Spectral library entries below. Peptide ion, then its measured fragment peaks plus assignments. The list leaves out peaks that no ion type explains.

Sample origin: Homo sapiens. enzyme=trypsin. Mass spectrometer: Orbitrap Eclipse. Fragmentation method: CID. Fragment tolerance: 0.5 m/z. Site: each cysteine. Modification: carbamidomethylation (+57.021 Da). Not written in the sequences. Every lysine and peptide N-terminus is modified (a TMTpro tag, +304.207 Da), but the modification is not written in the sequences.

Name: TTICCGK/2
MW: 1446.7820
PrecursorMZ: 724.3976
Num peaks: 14
406.33 427 b1
451.37 493 y1
507.32 352 b2
508.36 502 y2
620.39 707 b3
668.37 489 y3
669.55 269 y3 M+1
715.75 496 precursor-18^2
780.46 292 b4
828.45 999 y4
829.43 616 y4 M+1
941.50 415 y5
1042.56 687 y6
1043.56 550 y6 M+1
ID confidence: confident

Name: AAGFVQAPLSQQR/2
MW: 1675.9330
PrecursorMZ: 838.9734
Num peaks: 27
376.26 392 b1
447.30 292 b2
504.28 191 b3
518.29 137 y4
623.37 212 a4
651.39 525 b4
711.40 196 y6-17
728.40 999 y6
729.42 160 y6 M+1
750.44 703 b5
751.50 152 b5 M+1
799.46 593 y7
830.20 251 precursor-18^2
878.52 560 b6
879.54 148 b6 M+1
910.43 144 y8-17
927.48 588 y8
928.55 147 y8 M+1
949.56 953 b7
950.58 154 b7 M+1
1026.58 479 y9
1159.63 183 b9
1173.58 220 y10
1230.66 687 y11
1231.64 228 y11 M+1
1301.67 873 y12
1302.72 325 y12 M+1
ID confidence: confident

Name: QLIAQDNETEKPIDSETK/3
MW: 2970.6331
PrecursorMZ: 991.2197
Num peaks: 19
433.28 117 b1
546.35 109 b2
659.45 223 b3
763.64 288 y8^2
768.48 489 y4
858.49 99 b5
878.70 211 y10^2
883.46 157 y5
940.23 999 b11^2
943.18 96 y11^2
973.57 332 b6
974.56 139 b6 M+1
1045.07 115 b13^2
1093.72 757 y7
1094.65 244 y7 M+1
1102.92 572 b14^2
1157.31 266 y15^2
1270.47 121 y17^2
1446.83 107 b10
ID confidence: confident